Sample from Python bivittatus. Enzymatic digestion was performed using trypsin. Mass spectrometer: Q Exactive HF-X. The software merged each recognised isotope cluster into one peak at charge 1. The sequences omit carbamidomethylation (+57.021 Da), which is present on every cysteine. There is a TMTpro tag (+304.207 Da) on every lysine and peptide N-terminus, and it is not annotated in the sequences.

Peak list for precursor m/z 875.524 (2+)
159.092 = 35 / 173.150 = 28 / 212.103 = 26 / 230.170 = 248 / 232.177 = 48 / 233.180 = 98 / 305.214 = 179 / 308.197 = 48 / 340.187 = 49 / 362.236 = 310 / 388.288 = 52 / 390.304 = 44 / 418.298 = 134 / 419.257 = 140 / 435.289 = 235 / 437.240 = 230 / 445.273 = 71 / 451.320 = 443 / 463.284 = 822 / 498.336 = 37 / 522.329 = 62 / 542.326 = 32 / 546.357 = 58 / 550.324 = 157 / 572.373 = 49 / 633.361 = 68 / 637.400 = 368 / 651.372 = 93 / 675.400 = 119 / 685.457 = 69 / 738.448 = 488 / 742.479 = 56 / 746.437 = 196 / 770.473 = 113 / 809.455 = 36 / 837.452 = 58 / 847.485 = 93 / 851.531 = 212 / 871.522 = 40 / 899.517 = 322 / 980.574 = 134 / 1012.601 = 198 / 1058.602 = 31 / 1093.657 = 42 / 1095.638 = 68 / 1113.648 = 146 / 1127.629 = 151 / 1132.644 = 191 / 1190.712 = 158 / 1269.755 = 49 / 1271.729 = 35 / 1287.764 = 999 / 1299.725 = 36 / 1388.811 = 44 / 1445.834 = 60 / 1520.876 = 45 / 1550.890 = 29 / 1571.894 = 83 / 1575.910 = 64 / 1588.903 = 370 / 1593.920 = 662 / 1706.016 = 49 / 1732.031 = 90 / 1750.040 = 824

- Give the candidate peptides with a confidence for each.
  GTPPLEITWK
Estimated confidence: near certain, 99%

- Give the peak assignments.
  159.09: Imm-W; 305.21: cleaved tag; 308.20: internal PPL; 340.19: internal PLE; 362.24: b1; 435.29: a2; 437.24: internal PPLE; 445.27: b2-H2O; 451.32: y1; 463.28: b2; 542.33: b3-H2O; 550.32: internal PPLEI; 637.40: y2; 651.37: internal PPLEIT; 738.45: y3; 742.48: a5; 770.47: b5; 851.53: y4; 871.52: a6; 899.52: b6; 980.57: y5; 1012.60: b7; 1093.66: y6; 1095.64: b8-H2O; 1113.65: b8; 1190.71: y7; 1269.76: y8-H2O; 1271.73: a9; 1287.76: y8; 1299.73: b9; 1388.81: y9; 1750.04: prec

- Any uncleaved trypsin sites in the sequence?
  No, none.